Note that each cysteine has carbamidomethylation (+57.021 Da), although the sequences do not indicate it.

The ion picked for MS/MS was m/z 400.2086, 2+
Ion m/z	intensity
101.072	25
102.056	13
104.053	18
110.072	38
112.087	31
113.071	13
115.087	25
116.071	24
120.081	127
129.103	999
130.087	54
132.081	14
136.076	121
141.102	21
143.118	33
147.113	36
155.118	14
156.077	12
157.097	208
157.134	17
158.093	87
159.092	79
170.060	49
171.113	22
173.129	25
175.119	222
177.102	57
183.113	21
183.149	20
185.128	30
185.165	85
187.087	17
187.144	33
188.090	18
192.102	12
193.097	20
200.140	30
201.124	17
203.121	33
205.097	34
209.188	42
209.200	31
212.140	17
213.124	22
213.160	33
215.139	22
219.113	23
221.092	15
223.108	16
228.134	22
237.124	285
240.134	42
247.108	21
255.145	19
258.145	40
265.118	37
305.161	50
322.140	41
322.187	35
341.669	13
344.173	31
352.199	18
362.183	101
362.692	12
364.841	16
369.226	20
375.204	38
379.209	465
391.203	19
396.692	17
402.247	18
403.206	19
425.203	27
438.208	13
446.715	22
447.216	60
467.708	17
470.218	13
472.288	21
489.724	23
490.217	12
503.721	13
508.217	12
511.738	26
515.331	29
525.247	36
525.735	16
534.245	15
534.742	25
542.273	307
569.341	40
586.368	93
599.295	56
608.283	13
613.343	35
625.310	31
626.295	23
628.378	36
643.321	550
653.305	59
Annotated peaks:
175.12  y1 +R
322.19  y2 +F
379.21  y3 +G
542.27  y4 +Y
643.32  y5 +T
157.10  b2 +GV
258.15  b3 +T
158.09  y1-NH3
305.16  y2-NH3
362.18  y3-NH3
525.25  y4-NH3
626.30  y5-NH3
362.69  y6-H2O++
240.13  b3-H2O
129.10  a2
391.20  precursor-H2O++
173.13  VT-CO internal
177.10  GF-CO internal
183.11  VT-H2O internal
193.10  YG-CO internal
201.12  VT internal
205.10  GF internal
221.09  YG internal
237.12  TY-CO internal
247.11  TY-H2O internal
265.12  TY internal
322.14  TYG internal
112.09  imm. R-NH3
120.08  imm. F
136.08  imm. Y
Sequence: GVTYGFR
Chance of being right: 98%
Close rivals: none close
Formula: C37H54N10O10; Calculated mass: 798.4024 Da; Precursor error: +0.3 ppm; Explained intensity: 68%; Bond coverage: 5 of 6; Neutral mass: 798.403 Da; Stretches of unproven order: G1-V2

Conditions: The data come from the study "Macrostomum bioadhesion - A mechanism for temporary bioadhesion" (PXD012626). This one is from Macrostomum lignano. Sample conditions: strain: DV1; material: tail tissue; extract: deglycosylated. The protein sample was treated with trypsin for digestion. Setup: Q Exactive, HCD.